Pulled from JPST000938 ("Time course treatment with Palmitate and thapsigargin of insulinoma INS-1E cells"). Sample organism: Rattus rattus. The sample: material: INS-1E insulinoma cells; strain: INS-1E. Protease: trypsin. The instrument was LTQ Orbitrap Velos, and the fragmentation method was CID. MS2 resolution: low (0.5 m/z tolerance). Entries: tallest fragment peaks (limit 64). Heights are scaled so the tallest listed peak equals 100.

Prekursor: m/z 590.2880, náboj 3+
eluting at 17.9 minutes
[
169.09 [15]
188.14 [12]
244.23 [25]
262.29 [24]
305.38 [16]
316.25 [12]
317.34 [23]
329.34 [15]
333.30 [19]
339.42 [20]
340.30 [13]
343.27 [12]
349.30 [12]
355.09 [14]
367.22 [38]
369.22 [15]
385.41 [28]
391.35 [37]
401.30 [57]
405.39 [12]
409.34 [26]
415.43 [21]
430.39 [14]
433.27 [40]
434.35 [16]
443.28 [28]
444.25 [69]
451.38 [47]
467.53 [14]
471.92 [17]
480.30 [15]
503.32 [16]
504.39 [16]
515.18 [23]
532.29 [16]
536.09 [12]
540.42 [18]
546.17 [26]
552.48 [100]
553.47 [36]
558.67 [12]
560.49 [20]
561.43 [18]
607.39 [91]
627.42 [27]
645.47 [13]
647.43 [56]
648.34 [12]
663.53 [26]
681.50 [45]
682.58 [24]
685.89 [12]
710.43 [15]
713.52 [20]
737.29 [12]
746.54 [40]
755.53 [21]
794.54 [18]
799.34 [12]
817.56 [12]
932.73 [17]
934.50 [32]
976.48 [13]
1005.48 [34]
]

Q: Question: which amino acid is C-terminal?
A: R, arginine.

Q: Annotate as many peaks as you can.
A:
ion	m/z
y2-18	244.23
y2	262.29
y3	391.35
a1	405.39
b1	433.27
b1+i	434.35
y4-17 or y9-18^2	503.32
y5	607.39
b3	647.43
b3+i	648.34
b4	746.54
b5	817.56
b6	932.73

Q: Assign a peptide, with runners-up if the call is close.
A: (+304.21)-QVDVADTESEESR (confidence 0.99)